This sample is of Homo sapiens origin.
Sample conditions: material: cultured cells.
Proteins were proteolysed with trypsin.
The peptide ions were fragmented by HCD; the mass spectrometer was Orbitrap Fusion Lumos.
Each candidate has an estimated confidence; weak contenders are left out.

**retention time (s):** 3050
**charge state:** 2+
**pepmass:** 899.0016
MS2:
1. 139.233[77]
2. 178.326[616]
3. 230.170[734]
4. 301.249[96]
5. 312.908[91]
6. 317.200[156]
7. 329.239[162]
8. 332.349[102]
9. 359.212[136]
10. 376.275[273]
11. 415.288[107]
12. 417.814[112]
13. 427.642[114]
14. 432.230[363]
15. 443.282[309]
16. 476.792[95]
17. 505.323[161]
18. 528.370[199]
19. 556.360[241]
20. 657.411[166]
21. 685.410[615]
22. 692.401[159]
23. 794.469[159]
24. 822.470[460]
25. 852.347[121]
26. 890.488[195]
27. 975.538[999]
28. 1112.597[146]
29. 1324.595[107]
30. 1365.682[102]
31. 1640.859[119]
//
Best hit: [+229.1629]-VNLEHPEMLEK[+229.1629]
ID confidence: almost certain, 99%
Monoisotopic mass: 1795.9908 Da; Precursor error: -1.2 ppm; Bonds covered: 7 of 10; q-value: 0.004; Protein match: Glutathione S-transferase kappa 1 (GSTK1, Q9Y2Q3); Protein positions: 106-116; Protein's organism: Homo sapiens; Cleavage: one end was not made by the enzyme; Stretches of unproven order: P6-L9
Interpreted peaks:
376.28 → y1
505.32 → y2
975.54 → y6
1112.60 → y7
329.24 → b1
443.28 → b2
556.36 → b3
685.41 → b4
822.47 → b5
301.25 → a1
415.29 → a2
528.37 → a3
657.41 → a4
794.47 → a5
890.49 → precursor-NH3++
230.17 → whole tag